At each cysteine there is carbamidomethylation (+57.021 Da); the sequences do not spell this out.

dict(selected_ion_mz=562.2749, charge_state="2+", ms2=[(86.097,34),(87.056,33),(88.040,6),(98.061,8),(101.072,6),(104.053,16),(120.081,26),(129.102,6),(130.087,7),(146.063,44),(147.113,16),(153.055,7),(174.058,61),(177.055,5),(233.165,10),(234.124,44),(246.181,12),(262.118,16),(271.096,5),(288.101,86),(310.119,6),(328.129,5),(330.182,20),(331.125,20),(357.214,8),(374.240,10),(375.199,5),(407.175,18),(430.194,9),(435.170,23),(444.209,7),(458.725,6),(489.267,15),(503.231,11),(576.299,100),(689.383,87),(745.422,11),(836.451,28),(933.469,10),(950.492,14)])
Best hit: [Acetyl]-MNFISDQVK, high, 99%
Formula: C49H78N12O16S; Calculated monoisotopic mass: 1122.5379 Da; Error: -2.4 ppm; Bond coverage: 8 of 8; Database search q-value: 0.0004; Observed mass: 1122.535 Da
Annotated peaks:
86.097	imm(L/I)
87.056	imm(N)
88.040	imm(D)
101.072	imm(Q)
104.053	imm(M)
120.081	imm(F)
129.102	y1-H2O
130.087	y1-NH3
146.063	a1
147.113	y1
174.058	b1
234.124	NF-CO internal
246.181	y2
262.118	NF internal
288.101	b2
331.125	SDQ internal
357.214	y3-NH3
374.240	y3
375.199	NFI internal
407.175	a3
430.194	SDQV internal
435.170	b3
444.209	ISDQ internal
489.267	y4
576.299	y5
689.383	y6
836.451	y7
933.469	y8-NH3
950.492	y8

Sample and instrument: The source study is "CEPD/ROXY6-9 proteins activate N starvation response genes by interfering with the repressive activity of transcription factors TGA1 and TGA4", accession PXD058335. The sample comes from Arabidopsis thaliana. Experimental condition: strain: Col-0; material: root; treatment: biotin 150 µM, 1 h; extract: streptavidin pull-down of biotinylated proteins. Cleavage enzyme: trypsin. The measurements were made on Q Exactive HF. Note that fragments of known charge are reported as if singly charged.